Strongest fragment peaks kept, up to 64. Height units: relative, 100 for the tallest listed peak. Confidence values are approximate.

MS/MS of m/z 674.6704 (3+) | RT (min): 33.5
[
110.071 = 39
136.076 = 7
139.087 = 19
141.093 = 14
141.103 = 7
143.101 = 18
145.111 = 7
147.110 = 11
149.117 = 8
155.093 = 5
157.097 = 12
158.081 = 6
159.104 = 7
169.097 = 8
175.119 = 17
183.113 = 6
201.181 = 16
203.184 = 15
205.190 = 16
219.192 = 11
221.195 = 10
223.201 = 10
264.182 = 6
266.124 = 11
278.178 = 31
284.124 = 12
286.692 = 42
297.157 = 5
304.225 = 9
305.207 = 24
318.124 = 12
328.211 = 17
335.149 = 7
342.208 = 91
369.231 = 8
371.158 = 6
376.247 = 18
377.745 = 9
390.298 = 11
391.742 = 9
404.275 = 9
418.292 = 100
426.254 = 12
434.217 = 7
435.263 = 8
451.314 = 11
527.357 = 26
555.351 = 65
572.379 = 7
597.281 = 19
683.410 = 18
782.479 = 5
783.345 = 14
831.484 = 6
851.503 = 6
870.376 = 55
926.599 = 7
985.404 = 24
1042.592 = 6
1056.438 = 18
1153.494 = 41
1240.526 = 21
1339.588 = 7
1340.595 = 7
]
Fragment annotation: 175.119 is y1 | 335.149 is y2 | 434.217 is y3 | 597.281 is y4 | 783.345 is y6 | 870.376 is y7 | 985.404 is y8 | 1056.438 is y9 | 1153.494 is y10 | 1240.526 is y11 | 1339.588 is y12 | 418.292 is b1 | 555.351 is b2 | 278.178 is b2^2+ | 683.410 is b3 | 342.208 is b3^2+ | 782.479 is b4 | 391.742 is b4^2+ | 435.263 is b5^2+ | 318.124 is y2-17 | 851.503 is b5-18 | 426.254 is b5-18^2+ | 390.298 is a1 | 527.357 is a2 | 141.103 is int PA-28 | 169.097 is int PA | 266.124 is int HQ | 284.124 is int PAD | 371.158 is int SPAD | 110.071 is immonium H | 136.076 is immonium Y | 1340.595 is y12 M+1
Likeliest peptide: [iTRAQ8plex]-LHQVSPADSGEYVC[Carbamidomethyl]R
Estimated confidence: high
Mass error: -2.4 ppm
Cleavages seen: 13 of 14
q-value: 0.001
Order not fixed by the main ion series: G10-E11

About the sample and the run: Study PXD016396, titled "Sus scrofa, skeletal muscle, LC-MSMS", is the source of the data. The analysed material came from Sus scrofa domesticus. Digestion protease: trypsin. Mass spectrometer: Orbitrap Fusion. Fragmentation method: HCD.